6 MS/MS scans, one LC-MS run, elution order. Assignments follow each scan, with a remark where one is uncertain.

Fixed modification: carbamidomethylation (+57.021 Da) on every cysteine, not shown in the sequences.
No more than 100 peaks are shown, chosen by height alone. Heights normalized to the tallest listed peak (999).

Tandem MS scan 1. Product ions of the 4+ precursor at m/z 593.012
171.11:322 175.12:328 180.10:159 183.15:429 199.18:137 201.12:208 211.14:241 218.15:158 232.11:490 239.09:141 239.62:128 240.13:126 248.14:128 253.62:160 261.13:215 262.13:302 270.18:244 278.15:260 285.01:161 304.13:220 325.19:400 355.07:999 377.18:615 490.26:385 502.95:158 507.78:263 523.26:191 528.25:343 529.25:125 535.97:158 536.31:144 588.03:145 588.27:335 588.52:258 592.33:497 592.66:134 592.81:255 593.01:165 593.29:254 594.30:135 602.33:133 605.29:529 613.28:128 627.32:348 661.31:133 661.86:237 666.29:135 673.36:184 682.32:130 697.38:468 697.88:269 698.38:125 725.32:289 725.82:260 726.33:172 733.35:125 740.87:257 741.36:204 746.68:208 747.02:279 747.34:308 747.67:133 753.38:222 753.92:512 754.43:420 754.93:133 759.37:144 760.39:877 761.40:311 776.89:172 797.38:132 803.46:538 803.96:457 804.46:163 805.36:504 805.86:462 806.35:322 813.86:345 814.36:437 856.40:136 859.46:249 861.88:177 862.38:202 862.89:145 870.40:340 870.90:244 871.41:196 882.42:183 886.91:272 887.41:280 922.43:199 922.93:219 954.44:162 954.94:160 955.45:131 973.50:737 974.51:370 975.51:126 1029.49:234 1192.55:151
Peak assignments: y6 = 753.38, y7 = 882.42, y8 = 1029.49, y9 = 1192.55, y11++ = 725.32, b6 = 759.37, a2 = 232.11, y11++ M+1 = 725.82
Sequences that fit:
  CVLKEECPCYFEGKEYEK as its M+1 isotope - 0.85
Cleavages seen: 6 of 17
Measured neutral mass: 2368.019 Da (M+1 peak)

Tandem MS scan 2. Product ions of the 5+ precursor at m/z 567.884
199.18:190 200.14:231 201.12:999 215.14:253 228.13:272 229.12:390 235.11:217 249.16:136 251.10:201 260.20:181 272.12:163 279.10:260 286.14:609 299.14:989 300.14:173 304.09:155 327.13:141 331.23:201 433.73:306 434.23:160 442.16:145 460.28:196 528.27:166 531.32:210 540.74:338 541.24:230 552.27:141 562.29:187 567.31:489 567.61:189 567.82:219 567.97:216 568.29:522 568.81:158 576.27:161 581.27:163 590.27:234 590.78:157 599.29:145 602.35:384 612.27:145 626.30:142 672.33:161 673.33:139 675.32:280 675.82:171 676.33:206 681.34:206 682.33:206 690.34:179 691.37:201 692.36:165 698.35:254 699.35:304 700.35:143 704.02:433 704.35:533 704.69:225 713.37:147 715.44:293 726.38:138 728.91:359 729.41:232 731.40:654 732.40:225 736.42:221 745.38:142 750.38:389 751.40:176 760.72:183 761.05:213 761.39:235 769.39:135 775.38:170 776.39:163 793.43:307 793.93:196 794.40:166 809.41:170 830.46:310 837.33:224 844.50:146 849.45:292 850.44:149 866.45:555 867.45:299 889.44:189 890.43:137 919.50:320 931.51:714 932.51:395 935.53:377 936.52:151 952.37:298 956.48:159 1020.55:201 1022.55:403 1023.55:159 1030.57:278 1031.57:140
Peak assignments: y2 = 260.20, y3 = 331.23, y4 = 460.28, y5 = 531.32, y6 = 602.35, y7 = 731.40, y8 = 830.46, y9 = 931.51, y10 = 1030.57, y19+++ = 704.02, y21+++ = 760.72, b2 = 327.13, b3 = 442.16, b5 = 612.27, y15-NH3++ = 794.40, a2 = 299.14, EAA internal = 272.12, DLG internal = 286.14, a2 M+1 = 300.14, y19+++ M+1 = 704.35, y19+++ M+2 = 704.69, y7 M+1 = 732.40, y21+++ M+1 = 761.05, y9 M+1 = 932.51, y10 M+1 = 1031.57
Sequences that fit:
  YYDLGLPHRDDTDDKVTVEAAEAIK as its M+1 isotope - 0.99
Cleavages seen: 14 of 24
Measured neutral mass: 2834.384 Da (M+1 peak)

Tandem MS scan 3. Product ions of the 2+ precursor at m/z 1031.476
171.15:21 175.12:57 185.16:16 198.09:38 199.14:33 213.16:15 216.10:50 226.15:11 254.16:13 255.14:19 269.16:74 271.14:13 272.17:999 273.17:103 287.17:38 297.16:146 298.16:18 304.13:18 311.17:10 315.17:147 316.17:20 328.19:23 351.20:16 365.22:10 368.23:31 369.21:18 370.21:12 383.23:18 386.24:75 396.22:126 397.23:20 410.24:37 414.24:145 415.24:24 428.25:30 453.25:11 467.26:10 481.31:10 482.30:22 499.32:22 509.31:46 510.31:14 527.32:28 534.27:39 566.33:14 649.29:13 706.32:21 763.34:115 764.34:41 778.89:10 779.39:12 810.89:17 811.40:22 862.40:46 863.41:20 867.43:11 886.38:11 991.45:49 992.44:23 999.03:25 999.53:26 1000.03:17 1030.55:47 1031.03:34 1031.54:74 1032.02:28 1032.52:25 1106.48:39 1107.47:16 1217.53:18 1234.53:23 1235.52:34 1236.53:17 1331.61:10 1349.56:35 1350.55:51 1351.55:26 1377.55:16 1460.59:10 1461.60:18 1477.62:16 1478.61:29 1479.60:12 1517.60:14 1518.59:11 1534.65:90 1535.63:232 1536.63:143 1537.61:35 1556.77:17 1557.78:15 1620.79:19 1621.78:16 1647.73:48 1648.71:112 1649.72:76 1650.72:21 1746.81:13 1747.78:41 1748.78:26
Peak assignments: y1 = 175.12, y2 = 272.17, y4 = 534.27, y5 = 649.29, y6 = 706.32, y7 = 763.34, y8 = 862.40, y9 = 991.45, y10 = 1106.48, y11 = 1235.52, y12 = 1350.55, y13 = 1478.61, y14 = 1535.63, y15 = 1648.71, y16 = 1747.78, b3 = 216.10, b4 = 315.17, b5 = 414.24, b6 = 527.32, y2-H2O = 254.16, y2-NH3 = 255.14, y13-H2O = 1460.59, y14-H2O = 1517.60, b3-H2O = 198.09, b4-H2O = 297.16, b5-H2O = 396.22, b6-H2O = 509.31, b7-H2O = 566.33, a4 = 287.17, a5 = 386.24, a6 = 499.32, VV-CO internal = 171.15, VI-CO internal = 185.16, VV internal = 199.14, VI internal = 213.16, y2 M+1 = 273.17, b4-H2O M+1 = 298.16, b4 M+1 = 316.17, b5-H2O M+1 = 397.23, b5 M+1 = 415.24, b6-H2O M+1 = 510.31, y7 M+1 = 764.34, y8 M+1 = 863.41, y9 M+1 = 992.44, y10 M+1 = 1107.47, y11 M+1 = 1236.53, y12 M+1 = 1351.55, y13-H2O M+1 = 1461.60, y14-H2O M+1 = 1518.59, y14 M+1 = 1536.63, y15 M+1 = 1649.72, y15 M+2 = 1650.72, y16 M+1 = 1748.78
Sequences that fit:
  GGTVVIGQDQ[Deamidated]DEVGGDFDPR - 0.60
  GGTVVIGQ[Deamidated]DQDEVGGDFDPR - 0.20
  GGTVVIGQDQDEVGGDFDPR as its M+1 isotope - 0.15
Measured neutral mass: 2060.937 Da

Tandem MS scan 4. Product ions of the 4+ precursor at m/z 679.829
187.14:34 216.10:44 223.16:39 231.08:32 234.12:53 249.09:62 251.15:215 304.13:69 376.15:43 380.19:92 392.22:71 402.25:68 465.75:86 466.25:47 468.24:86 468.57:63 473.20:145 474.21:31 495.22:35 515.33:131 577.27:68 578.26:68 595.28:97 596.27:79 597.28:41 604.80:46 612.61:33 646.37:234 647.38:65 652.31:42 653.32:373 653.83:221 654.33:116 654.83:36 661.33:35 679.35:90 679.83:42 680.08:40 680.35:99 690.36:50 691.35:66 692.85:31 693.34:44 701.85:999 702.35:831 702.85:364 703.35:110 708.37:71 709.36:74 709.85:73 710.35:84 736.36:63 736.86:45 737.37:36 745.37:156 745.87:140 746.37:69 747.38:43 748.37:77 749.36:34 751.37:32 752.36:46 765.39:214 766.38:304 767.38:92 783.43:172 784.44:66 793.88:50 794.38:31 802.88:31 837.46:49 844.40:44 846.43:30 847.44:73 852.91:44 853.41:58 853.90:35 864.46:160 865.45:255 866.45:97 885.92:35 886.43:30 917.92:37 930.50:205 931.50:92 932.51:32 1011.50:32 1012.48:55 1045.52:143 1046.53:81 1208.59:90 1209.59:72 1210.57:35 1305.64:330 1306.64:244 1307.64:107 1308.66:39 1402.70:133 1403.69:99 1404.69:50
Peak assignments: y3 = 402.25, y4 = 515.33, y5 = 646.37, y6 = 783.43, y6++ = 392.22, y7 = 930.50, y7++ = 465.75, y8 = 1045.52, y9 = 1208.59, y9++ = 604.80, y10 = 1305.64, y10++ = 653.32, y11 = 1402.70, y11++ = 701.85, y11+++ = 468.24, y12++ = 745.37, y14++ = 852.91, b2 = 251.15, b3 = 380.19, b5 = 595.28, b6 = 708.37, b7 = 765.39, b8 = 864.46, b9 = 1011.50, y11-H2O++ = 692.85, y11-NH3++ = 693.34, y12-H2O++ = 736.36, y13-NH3++ = 793.88, y14-NH3++ = 844.40, y15-NH3++ = 917.92, b5-H2O = 577.27, b5-NH3 = 578.26, b6-H2O = 690.36, b6-NH3 = 691.35, b7-H2O = 747.38, b7-NH3 = 748.37, b8-NH3 = 847.44, a2 = 223.16, NT internal = 216.10, M[Oxidation]T-H2O internal = 231.08, M[Oxidation]T internal = 249.09, PYD internal = 376.15, PPYD internal = 473.20, y7++ M+1 = 466.25, y11+++ M+1 = 468.57, PPYD internal M+1 = 474.21, y5 M+1 = 647.38, y10++ M+1 = 653.83, y10++ M+2 = 654.33, y10++ M+3 = 654.83, y11++ M+1 = 702.35, y11++ M+2 = 702.85, y11++ M+3 = 703.35, y12-H2O++ M+1 = 736.86, y12++ M+1 = 745.87, y12++ M+2 = 746.37, y6 M+1 = 784.44, y13-NH3++ M+1 = 794.38, y14++ M+1 = 853.41, y14++ M+2 = 853.90, y7 M+1 = 931.50, y7 M+2 = 932.51, y8 M+1 = 1046.53, y9 M+1 = 1209.59, y10 M+1 = 1306.64, y10 M+2 = 1307.64, y11 M+1 = 1403.69, y11 M+2 = 1404.69
Sequences that fit:
  LHENTIGVM[Oxidation]TNSPPYDFHMLNLR as its M+1 isotope - 0.60
  LHENTIGVM[Oxidation]TN[Deamidated]SPPYDFHMLNLR - 0.25
Measured neutral mass: 2715.287 Da (M+1 peak)

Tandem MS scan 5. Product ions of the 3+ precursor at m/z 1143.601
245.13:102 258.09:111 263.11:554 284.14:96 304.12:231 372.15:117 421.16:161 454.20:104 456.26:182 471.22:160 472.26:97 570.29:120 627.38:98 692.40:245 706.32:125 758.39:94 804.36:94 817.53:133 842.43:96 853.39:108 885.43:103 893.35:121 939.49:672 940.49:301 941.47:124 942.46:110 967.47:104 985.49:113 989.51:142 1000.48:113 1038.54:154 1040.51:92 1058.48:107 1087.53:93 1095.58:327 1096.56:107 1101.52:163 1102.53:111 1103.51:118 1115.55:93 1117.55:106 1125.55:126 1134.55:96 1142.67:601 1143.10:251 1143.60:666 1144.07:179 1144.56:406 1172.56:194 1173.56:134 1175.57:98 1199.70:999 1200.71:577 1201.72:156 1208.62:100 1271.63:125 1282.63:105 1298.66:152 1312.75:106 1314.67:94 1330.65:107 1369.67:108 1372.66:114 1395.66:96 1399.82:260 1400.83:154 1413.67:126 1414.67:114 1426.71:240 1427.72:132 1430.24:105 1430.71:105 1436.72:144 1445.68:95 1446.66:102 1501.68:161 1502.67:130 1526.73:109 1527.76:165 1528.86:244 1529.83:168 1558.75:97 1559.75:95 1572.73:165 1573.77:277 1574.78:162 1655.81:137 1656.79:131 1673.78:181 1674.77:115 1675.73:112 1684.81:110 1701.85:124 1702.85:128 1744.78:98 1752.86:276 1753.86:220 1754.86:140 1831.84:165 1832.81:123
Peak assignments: y7 = 817.53, y11 = 1199.70, y13 = 1399.82, y14 = 1528.86, y26++ = 1430.24, b3 = 372.15, b4 = 471.22, b5 = 570.29, b10 = 1087.53, b12 = 1330.65, b13 = 1445.68, b14 = 1558.75, b15 = 1673.78, b20++ = 1115.55, b4-NH3 = 454.20, b15-H2O = 1655.81, b15-NH3 = 1656.79, b16-H2O++ = 885.43, b17-NH3++ = 942.46, y11 M+1 = 1200.71, y11 M+2 = 1201.72, y13 M+1 = 1400.83, b14 M+1 = 1559.75
Sequences that fit:
  QDQVVYTGPVKDDIN[Deamidated]NLESIGPEVITTLTIR - 0.60
  QDQVVYTGPVKDDINN[Deamidated]LESIGPEVITTLTIR - 0.25
  QDQVVYTGPVKDDINNLESIGPEVITTLTIR as its M+1 isotope - 0.05
Measured neutral mass: 3427.781 Da

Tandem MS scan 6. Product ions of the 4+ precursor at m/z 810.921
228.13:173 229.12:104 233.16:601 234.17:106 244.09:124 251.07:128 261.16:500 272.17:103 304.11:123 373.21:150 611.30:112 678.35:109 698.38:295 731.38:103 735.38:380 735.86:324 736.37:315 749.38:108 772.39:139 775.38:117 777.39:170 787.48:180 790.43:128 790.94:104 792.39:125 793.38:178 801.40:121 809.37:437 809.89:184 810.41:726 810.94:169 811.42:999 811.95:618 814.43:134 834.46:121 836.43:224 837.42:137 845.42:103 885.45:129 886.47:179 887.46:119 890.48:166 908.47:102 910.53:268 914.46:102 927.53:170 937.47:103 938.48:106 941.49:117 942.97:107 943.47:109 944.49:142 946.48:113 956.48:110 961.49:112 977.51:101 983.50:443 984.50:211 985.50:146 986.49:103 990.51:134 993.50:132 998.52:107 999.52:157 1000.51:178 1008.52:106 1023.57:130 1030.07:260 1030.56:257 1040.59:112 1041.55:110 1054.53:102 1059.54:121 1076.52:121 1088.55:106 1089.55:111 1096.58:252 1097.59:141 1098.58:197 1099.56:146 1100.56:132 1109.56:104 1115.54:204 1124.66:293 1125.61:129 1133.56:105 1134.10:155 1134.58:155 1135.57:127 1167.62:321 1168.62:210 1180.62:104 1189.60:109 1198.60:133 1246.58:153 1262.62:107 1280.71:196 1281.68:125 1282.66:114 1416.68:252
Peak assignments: y3 = 373.21, y6 = 735.38, y7 = 836.43, y8 = 983.50, y9 = 1096.58, y10 = 1167.62, y11 = 1280.71, y17++ = 990.51, y19++ = 1098.58, y20++ = 1134.10, y21++ = 1198.60, b2 = 261.16, b26+++ = 956.48, y19-H2O++ = 1089.55, y21-H2O++ = 1189.60, b7-NH3 = 698.38, a2 = 233.16, IGG internal = 228.13, a2 M+1 = 234.17, y7 M+1 = 837.42, y8 M+1 = 984.50, y8 M+2 = 985.50, y8 M+3 = 986.49, y10 M+1 = 1168.62
Sequences that fit:
  LFIGGLNEEASEEDIKN[Deamidated]VLAIFTPHQPEK as its M+1 isotope - 0.60
  LFIGGLNEEASEEDIKNVLAIFTPHQPEK as its M+2 isotope - 0.30
A deamidated peptide is hard to tell from a heavier isotope of the unmodified one.
Measured neutral mass: 3239.655 Da (M+1 peak)

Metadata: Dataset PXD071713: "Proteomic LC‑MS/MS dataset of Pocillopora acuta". The sample comes from Pocillopora acuta. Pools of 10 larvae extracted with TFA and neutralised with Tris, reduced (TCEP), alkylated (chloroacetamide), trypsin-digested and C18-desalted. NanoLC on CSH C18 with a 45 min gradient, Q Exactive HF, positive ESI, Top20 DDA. The sample: material: whole larvae (pool of 10); time: stage 4 settler. The peptides come from proteins digested with trypsin. Instrument: Q Exactive HF; fragmentation: HCD.